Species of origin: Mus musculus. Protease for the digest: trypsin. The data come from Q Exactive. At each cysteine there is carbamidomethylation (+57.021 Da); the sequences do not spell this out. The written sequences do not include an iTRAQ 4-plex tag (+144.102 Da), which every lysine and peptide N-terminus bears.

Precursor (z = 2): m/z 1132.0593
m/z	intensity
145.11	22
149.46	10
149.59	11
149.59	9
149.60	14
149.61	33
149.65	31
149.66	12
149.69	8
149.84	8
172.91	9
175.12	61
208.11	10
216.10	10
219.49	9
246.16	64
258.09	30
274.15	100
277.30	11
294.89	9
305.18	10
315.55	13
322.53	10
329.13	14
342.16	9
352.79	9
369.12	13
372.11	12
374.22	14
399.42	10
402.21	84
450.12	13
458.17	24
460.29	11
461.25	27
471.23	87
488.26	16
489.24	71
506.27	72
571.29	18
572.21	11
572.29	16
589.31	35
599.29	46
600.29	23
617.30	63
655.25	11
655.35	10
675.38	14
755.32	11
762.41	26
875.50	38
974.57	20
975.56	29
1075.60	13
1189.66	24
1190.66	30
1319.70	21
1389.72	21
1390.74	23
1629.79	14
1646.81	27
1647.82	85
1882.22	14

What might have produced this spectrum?
EQSQPCAENTVLSSGLTAAR, probability 0.99

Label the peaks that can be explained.
175.12  y_1+
246.16  y_2+
675.38  y_7+
762.41  y_8+
875.50  y_9+
974.57  y_10+
1075.60  y_11+
1189.66  y_12+
1389.72  y_14+
1646.81  y_16+
274.15  b_1+
402.21  b_2+
489.24  b_3+
617.30  b_4+
1629.79  y_16-NH3+
471.23  b_3-H2O+
599.29  b_4-H2O+
374.22  a_2+
461.25  a_3+
589.31  a_4+
216.10  int QS
258.09  int PC
329.13  int PCA
458.17  int PCAE
572.21  int PCAEN
145.11  intact tag
1190.66  y_12+ M+1
1390.74  y_14+ M+1

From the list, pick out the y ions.
y1, y2, y7, y8, y9, y10, y11, y12, y14 and y16.